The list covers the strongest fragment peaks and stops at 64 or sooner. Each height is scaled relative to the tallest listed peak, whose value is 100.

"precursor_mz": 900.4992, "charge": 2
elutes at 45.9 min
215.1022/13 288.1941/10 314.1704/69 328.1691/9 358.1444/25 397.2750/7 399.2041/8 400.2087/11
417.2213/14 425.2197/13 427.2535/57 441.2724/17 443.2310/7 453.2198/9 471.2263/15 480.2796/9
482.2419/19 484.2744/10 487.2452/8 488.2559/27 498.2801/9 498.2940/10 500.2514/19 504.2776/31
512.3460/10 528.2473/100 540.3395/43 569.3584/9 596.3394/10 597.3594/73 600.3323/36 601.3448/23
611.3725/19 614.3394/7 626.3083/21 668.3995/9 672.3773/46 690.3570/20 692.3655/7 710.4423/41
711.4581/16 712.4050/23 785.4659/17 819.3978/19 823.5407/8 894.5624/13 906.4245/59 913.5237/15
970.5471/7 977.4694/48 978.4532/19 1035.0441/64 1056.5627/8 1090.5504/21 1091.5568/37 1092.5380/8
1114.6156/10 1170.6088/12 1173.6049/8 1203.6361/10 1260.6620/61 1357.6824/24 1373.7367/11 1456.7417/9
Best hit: DVVLLGILASEWSELR
P(correct): 0.99
Alternatives: none
Molecular formula: C82H134N20O25; Monoisotopic mass: 1798.9829 Da; Precursor mass error: +0.5 ppm; Bond coverage: 11 of 15; Source protein: Acetyltransferase (CCNA_01531, A0A0H3C9M8); Position in protein: 154-169; Species: Caulobacter vibrioides; Precursor neutral mass: 1798.984 Da
Fragment assignments:
215.1022/13[b2] 288.1941/10[n/a] 314.1704/69[b3] 328.1691/9[n/a] 358.1444/25[n/a] 397.2750/7[n/a] 399.2041/8[n/a] 400.2087/11[n/a]
417.2213/14[n/a] 425.2197/13[n/a] 427.2535/57[b4] 441.2724/17[n/a] 443.2310/7[n/a] 453.2198/9[n/a] 471.2263/15[n/a] 480.2796/9[n/a]
482.2419/19[n/a] 484.2744/10[n/a] 487.2452/8[y4-NH3] 488.2559/27[n/a] 498.2801/9[n/a] 498.2940/10[n/a] 500.2514/19[n/a] 504.2776/31[y4]
512.3460/10[a5] 528.2473/100[n/a] 540.3395/43[b5] 569.3584/9[n/a] 596.3394/10[n/a] 597.3594/73[b6] 600.3323/36[n/a] 601.3448/23[n/a]
611.3725/19[n/a] 614.3394/7[n/a] 626.3083/21[n/a] 668.3995/9[n/a] 672.3773/46[n/a] 690.3570/20[y5] 692.3655/7[n/a] 710.4423/41[b7]
711.4581/16[n/a] 712.4050/23[n/a] 785.4659/17[n/a] 819.3978/19[y6] 823.5407/8[n/a] 894.5624/13[b9] 906.4245/59[y7] 913.5237/15[n/a]
970.5471/7[n/a] 977.4694/48[y8] 978.4532/19[n/a] 1035.0441/64[n/a] 1056.5627/8[n/a] 1090.5504/21[y9] 1091.5568/37[n/a] 1092.5380/8[n/a]
1114.6156/10[n/a] 1170.6088/12[n/a] 1173.6049/8[n/a] 1203.6361/10[y10] 1260.6620/61[y11] 1357.6824/24[n/a] 1373.7367/11[y12] 1456.7417/9[n/a]

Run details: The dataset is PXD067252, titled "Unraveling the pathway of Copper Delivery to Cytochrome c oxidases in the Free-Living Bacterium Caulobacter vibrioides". The biological source of the sample is Caulobacter vibrioides NA1000. Enzyme: trypsin. Spectrometer: timsTOF Pro.